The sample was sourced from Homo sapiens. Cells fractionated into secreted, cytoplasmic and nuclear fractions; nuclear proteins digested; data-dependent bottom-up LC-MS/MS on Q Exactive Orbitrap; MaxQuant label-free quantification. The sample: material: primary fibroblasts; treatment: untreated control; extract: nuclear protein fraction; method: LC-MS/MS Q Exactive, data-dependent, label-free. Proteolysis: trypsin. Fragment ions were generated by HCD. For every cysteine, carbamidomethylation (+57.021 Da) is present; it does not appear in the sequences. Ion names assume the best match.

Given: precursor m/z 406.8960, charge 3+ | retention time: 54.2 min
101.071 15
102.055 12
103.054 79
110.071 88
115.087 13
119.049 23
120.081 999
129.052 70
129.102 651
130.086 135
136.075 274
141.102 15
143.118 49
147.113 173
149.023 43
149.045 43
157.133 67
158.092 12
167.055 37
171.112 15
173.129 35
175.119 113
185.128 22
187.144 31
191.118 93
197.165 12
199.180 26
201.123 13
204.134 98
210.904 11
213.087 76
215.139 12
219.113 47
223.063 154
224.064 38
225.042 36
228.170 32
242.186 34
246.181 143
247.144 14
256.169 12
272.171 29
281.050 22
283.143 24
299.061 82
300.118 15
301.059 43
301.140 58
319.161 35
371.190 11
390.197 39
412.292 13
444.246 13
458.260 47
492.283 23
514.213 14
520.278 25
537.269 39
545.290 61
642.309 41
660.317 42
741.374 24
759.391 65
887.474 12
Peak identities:
y1 147.113
y2 246.181
y4 458.260
y5 545.290
y6 660.317
y7 759.391
y8 887.474
y8++ 444.246
b2 219.113
y1-H2O 129.102
y1-NH3 130.086
y2-H2O 228.170
y6-H2O 642.309
y7-H2O 741.374
y7-H2O++ 371.190
a2 191.118
internal AL-CO 157.133
internal AL 185.128
internal PD 213.087
internal LK 242.186
internal DSP 300.118
internal ALKV 412.292
imm(F) 120.081
Assignment: FALKVDSPDVK, 0.99
Formula: C56H91N13O17
Theoretical neutral mass: 1217.6656 Da
Mass error: +0.5 ppm
Bond coverage: 8 of 10
Organism: Homo sapiens
Precursor neutral mass: 1217.666 Da
Order not shown by the fragments: F1-A2, P8-D9